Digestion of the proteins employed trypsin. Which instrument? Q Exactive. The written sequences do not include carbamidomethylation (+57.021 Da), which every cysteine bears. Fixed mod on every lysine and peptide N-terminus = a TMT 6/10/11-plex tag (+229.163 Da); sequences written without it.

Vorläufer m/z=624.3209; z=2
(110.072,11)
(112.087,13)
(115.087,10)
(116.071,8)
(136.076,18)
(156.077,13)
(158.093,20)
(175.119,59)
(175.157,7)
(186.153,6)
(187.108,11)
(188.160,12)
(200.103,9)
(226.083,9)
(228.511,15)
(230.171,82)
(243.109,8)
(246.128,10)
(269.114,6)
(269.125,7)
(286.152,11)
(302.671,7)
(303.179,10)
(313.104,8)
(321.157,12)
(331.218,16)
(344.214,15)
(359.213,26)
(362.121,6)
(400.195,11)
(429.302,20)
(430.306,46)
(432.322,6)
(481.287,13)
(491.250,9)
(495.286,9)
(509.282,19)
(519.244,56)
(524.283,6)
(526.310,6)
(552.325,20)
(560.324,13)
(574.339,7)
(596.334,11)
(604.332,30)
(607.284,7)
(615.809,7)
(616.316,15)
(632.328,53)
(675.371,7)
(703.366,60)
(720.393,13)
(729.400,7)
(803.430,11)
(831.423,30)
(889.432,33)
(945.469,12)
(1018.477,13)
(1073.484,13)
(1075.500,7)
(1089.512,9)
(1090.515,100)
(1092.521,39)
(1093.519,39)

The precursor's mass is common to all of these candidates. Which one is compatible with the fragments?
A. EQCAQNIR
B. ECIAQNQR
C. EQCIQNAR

Answer: B (ECIAQNQR). Matched b and y ions per candidate: 3 for A, 11 for B and 3 for C.

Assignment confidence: confident
Assigned peaks: 112.087: Imm-R-NH3 | 158.093: y1-NH3 | 175.119: y1 | 230.171: intact tag | 286.152: y2-NH3 | 303.179: y2 | 331.218: a1 | 359.213: b1 | 400.195: y3-NH3 | 491.250: a2 | 519.244: b2 | 604.332: a3 | 615.809: parent-NH3++ | 616.316: y5 | 632.328: b3 | 675.371: a4 | 703.366: b4 | 729.400: y6 | 803.430: a5 | 831.423: b5 | 889.432: y7 | 945.469: b6